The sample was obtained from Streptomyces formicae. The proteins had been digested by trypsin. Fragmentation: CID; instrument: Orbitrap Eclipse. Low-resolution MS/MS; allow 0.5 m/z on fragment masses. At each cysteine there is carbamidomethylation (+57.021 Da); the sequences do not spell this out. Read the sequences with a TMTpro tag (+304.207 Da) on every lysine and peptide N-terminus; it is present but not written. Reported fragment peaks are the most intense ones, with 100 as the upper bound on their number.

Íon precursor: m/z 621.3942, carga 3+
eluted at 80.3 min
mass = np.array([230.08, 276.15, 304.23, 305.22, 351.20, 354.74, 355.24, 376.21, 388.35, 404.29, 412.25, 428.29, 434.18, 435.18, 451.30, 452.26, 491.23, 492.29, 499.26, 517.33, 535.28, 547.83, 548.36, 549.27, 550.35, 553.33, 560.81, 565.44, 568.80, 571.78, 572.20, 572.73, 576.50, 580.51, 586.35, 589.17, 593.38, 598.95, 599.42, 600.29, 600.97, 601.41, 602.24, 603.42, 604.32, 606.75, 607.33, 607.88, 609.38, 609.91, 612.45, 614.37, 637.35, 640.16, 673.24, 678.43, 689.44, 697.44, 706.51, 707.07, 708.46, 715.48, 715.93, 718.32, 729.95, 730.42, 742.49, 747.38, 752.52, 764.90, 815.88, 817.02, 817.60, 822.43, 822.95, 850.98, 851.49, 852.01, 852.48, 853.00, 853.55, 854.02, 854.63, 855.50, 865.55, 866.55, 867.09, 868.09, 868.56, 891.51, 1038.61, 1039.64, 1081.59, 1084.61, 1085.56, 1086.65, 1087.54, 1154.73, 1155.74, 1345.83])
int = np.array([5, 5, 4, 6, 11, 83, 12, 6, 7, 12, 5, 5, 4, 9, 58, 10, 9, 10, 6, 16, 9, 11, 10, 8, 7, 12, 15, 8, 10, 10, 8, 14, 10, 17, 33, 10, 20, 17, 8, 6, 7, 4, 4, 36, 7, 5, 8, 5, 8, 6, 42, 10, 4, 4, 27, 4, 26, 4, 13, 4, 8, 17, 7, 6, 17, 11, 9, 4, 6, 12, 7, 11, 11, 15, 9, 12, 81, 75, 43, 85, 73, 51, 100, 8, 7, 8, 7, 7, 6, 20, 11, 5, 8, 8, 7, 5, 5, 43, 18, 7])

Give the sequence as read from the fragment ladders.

At charge 3+, a precursor m/z of 621.3942 gives a neutral mass of 1861.161 Da.

y series, read from the C-terminus, starting from water plus a proton (19.018):
y1 451.30: +432.28 = K(+304.21)
y2 607.33: +156.03 = R
y3 708.46: +101.13 = T
y 1345.83: +637.37 = an unread stretch
Interval from the last y ion to the full peptide (MH+): 516.34 = a gap that could be D + P, or L/I + V, after taking off the terminal +304.21

b fragments, read from the N-terminus, starting with one proton (1.007):
b1 404.29: +403.28 = V with the terminal +304.21
b2 517.33: +113.04 = L/I
b3 614.37: +97.04 = P
b4 742.49: +128.12 = Q
b 1154.73: +412.24 = an unread stretch
(MH+ - H2O) less the final b ion: 689.43 = an unread stretch

Together the steps give VLPQ[gap 412.24]TRK, with each open stretch written as its mass. L is written for L/I.

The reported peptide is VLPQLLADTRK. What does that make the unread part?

LLAD weighs 412.232, for the gap of 412.24.
Whole peptide: calculated 1861.165 Da, measured 1861.161.

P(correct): 99%
Explained peaks: y_2++ at 304.23, y_3++ at 354.74, a_1 at 376.21, b_1 at 404.29, y_4++ at 412.25, b_5++ at 428.29, y_1 at 451.30, y_1 isotope at 452.26, b_2-H2O at 499.26, b_2 at 517.33, y_7++ at 560.81, b_8-H2O++ at 568.80, a_3 at 586.35, y_2 at 607.33, b_3 at 614.37, y_9++ at 673.24, b_10++ at 706.51, y_3 at 708.46, y_10++ at 729.95, b_4 at 742.49, b_8 at 1154.73, b_8 isotope at 1155.74, y_9 at 1345.83